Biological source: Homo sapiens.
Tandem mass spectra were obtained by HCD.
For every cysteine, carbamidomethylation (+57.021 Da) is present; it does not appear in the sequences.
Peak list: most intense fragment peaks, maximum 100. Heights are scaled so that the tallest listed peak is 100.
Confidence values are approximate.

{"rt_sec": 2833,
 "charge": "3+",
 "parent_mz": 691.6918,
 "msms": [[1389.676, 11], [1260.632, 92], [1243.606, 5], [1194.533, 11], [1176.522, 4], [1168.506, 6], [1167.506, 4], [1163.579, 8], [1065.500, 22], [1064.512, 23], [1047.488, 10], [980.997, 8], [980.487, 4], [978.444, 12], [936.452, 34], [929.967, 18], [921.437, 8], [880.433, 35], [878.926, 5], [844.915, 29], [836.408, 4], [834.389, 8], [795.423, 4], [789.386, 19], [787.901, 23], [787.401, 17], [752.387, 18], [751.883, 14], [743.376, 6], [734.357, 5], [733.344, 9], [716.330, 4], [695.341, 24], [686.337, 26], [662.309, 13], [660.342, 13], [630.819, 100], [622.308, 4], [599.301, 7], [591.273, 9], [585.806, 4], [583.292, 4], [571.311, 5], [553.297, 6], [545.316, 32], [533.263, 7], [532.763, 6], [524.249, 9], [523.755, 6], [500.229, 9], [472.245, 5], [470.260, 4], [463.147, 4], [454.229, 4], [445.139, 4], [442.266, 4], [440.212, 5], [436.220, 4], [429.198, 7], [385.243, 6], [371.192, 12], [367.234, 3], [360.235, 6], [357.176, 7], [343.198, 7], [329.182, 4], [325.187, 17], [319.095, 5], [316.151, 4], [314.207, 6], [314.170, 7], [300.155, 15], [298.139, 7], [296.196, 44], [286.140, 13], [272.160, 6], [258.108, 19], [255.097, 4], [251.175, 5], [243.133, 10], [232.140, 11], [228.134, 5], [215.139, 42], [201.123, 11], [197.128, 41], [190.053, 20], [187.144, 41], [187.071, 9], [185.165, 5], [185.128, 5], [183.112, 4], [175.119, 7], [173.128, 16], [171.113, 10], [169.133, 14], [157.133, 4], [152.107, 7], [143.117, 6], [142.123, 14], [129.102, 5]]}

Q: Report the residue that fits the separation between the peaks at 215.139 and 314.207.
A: gap=99.068; residue=valine (V); residue mass=99.068

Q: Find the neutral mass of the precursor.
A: M = (m/z − 1.00728) × 3 = 2072.054 Da.

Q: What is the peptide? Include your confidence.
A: LTVADALEPVQFEDGEKIV (confidence 0.90)

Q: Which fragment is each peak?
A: 143.117 -> internal VA-CO; 157.133 -> internal AL-CO; 171.113 -> internal VA; 173.128 -> internal TV-CO; 183.112 -> internal TV-H2O; 185.128 -> internal AL; 187.071 -> internal AD; 187.144 -> a2; 197.128 -> b2-H2O; 201.123 -> internal TV; 215.139 -> b2; 228.134 -> internal VQ; 243.133 -> internal LE; 258.108 -> internal ADA; 272.160 -> internal TVA; 296.196 -> b3-H2O; 300.155 -> internal DAL; 314.170 -> internal ALE; 314.207 -> b3; 325.187 -> internal PVQ; 357.176 -> internal VADA; 367.234 -> b4-H2O; 385.243 -> b4; 523.755 -> y9-H2O++; 524.249 -> y9-NH3++; 532.763 -> y9++; 533.263 -> y9++ M+1; 545.316 -> y5; 553.297 -> b6-H2O; 571.311 -> b6; 622.308 -> y11-NH3++; 630.819 -> y11++; 660.342 -> y6; 686.337 -> y12-H2O++; 695.341 -> y12++; 743.376 -> y13-NH3++; 751.883 -> y13++; 752.387 -> y13++ M+1; 787.401 -> y14++; 787.901 -> y14++ M+1; 789.386 -> y7; 795.423 -> b8-H2O; 836.408 -> y15-NH3++; 844.915 -> y15++; 880.433 -> y16++; 929.967 -> y17++; 936.452 -> y8; 980.487 -> y18++; 980.997 -> y18++ M+1; 1047.488 -> y9-NH3; 1064.512 -> y9; 1163.579 -> y10; 1243.606 -> y11-NH3; 1260.632 -> y11; 1389.676 -> y12

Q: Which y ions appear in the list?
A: y5, y6, y7, y8, y9, y10, y11, y12, y13, y14, y15, y16, y17 and y18.

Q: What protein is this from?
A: cAMP-dependent protein kinase type I-beta regulatory subunit (PRKAR1B, P31321), residues 265 to 283.

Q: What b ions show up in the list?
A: b2, b3, b4 and b6.